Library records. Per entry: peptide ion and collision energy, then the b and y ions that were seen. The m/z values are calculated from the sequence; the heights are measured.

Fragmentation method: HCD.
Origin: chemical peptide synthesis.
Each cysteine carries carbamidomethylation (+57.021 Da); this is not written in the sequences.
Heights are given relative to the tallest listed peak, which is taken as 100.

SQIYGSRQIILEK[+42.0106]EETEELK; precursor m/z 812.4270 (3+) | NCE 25
147.113 (17) = y1, 216.098 (100) = b2, 260.197 (16) = y2, 329.182 (38) = b3,
389.239 (5) = y3, 460.733 (10) = b8^2, 517.275 (13) = b9^2, 518.282 (11) = y4,
524.264 (15) = y8^2, 573.817 (13) = b10^2, 619.330 (15) = y5, 645.327 (11) = y10^2,
748.372 (18) = y6, 877.415 (39) = y7, 920.458 (10) = b8, 944.007 (4) = y15^2,
972.518 (27) = y16^2, 1033.542 (21) = b9, 1047.521 (33) = y8, 1054.050 (51) = y17^2,
1110.592 (45) = y18^2, 1146.627 (26) = b10, 1176.563 (34) = y9, 1259.711 (6) = b11,
1289.647 (29) = y10, 1388.753 (4) = b12

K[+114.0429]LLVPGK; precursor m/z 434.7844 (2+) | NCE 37
147.113 (14) = y1, 204.134 (25) = y2, 301.187 (100) = y3, 356.229 (3) = b2,
400.255 (8) = y4, 469.313 (9) = b3, 513.340 (5) = y5, 568.382 (4) = b4,
626.424 (3) = y6

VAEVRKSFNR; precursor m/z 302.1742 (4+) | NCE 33
175.119 (46) = y1, 289.162 (18) = y2, 404.233 (17) = y6^2, 436.230 (25) = y3,
453.767 (100) = y7^2, 518.288 (62) = y8^2, 523.262 (43) = y4, 651.357 (36) = y5

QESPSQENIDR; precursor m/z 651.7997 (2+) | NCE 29
175.119 (23) = y1, 258.108 (36) = b2, 290.146 (18) = y2, 345.140 (20) = b3,
403.230 (9) = y3, 431.207 (2) = y7^2, 442.193 (4) = b4, 479.733 (93) = y8^2,
517.273 (27) = y4, 523.249 (38) = y9^2, 529.225 (3) = b5, 646.315 (38) = y5,
774.374 (23) = y6, 861.406 (36) = y7, 958.459 (100) = y8, 1045.491 (80) = y9,
1174.533 (7) = y10

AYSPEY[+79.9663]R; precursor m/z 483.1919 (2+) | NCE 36
175.119 (24) = y1, 235.108 (39) = b2, 322.140 (6) = b3, 322.626 (93) = y4^2,
366.142 (2) = y5^2, 418.149 (60) = y2, 547.191 (41) = y3, 644.244 (100) = y4,
731.276 (84) = y5, 894.339 (2) = y6

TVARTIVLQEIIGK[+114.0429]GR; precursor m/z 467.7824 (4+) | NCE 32
175.119 (4) = y1, 201.123 (11) = b2, 232.140 (7) = y2, 237.643 (4) = y3^2,
266.154 (2) = y4^2, 321.700 (3) = b6^2, 322.696 (9) = y5^2, 371.235 (5) = b7^2,
427.777 (5) = b8^2, 428.262 (4) = b4, 474.278 (11) = y3, 491.806 (4) = b9^2,
529.309 (5) = b5, 531.300 (100) = y4, 556.327 (4) = b10^2, 642.393 (21) = b6,
644.384 (91) = y5, 741.462 (39) = b7, 757.468 (14) = y6, 854.546 (22) = b8,
886.510 (14) = y7, 982.604 (7) = b9, 1014.569 (3) = y8, 1111.647 (13) = b10

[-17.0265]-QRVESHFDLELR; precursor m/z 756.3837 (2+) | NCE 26
175.119 (32) = y1, 268.140 (20) = b2, 288.203 (94) = y2, 367.209 (3) = b3,
417.246 (3) = y3, 491.723 (8) = b8^2, 496.251 (25) = b4, 530.330 (100) = y4,
548.265 (3) = b9^2, 583.283 (3) = b5, 612.786 (20) = b10^2, 622.817 (3) = y10^2,
645.357 (5) = y5, 669.328 (26) = b11^2, 720.342 (6) = b6, 792.425 (8) = y6,
867.411 (5) = b7, 929.484 (7) = y7, 982.438 (88) = b8, 1016.516 (23) = y8,
1095.522 (5) = b9, 1145.559 (4) = y9, 1224.564 (60) = b10, 1244.627 (16) = y10,
1337.648 (14) = b11

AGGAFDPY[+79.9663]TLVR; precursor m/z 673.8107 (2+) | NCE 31
129.066 (3) = b2, 175.119 (6) = y1, 186.087 (20) = b3, 257.124 (17) = b4,
274.187 (2) = y2, 387.271 (1) = y3, 404.193 (4) = b5, 414.704 (28) = y6^2,
472.218 (4) = y7^2, 488.319 (1) = y4, 519.220 (5) = b6, 545.752 (1) = y8^2,
731.349 (3) = y5, 828.402 (100) = y6, 943.428 (37) = y7, 1090.497 (17) = y8,
1218.555 (1) = y10